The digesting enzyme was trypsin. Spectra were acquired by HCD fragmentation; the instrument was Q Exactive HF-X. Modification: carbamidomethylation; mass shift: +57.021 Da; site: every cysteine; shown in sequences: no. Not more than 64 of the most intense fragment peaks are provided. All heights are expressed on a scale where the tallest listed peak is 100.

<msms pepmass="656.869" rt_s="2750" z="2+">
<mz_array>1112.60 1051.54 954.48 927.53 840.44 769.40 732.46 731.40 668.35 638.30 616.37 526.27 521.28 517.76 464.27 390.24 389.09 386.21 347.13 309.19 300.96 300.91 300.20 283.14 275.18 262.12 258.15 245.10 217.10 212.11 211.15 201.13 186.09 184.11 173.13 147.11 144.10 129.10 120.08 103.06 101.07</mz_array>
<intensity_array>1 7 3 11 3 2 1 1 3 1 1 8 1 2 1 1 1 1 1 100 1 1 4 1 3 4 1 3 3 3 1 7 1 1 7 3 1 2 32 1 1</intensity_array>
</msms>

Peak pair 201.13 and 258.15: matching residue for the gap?
Here the gap is 57.02, a match for glycine (G) with its residue mass of 57.02.

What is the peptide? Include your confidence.
SLGQPVDGLGEIK [near certain, 99%]

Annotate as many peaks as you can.
101.07 [imm. Q], 129.10 [y1-H2O], 147.11 [y1], 173.13 [a2], 201.13 [b2], 258.15 [b3], 386.21 [b4], 464.27 [y9++], 616.37 [y6], 731.40 [y7], 927.53 [y9], 1112.60 [y11]

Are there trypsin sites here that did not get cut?
None present.

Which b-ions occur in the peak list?
b2, b3 and b4.

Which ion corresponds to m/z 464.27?
That's y9++ at m/z 464.27, in other words the last 9 residues (PVDGLGEIK), charge 2+.

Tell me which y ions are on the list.
y1, y6, y7, y9 and y11.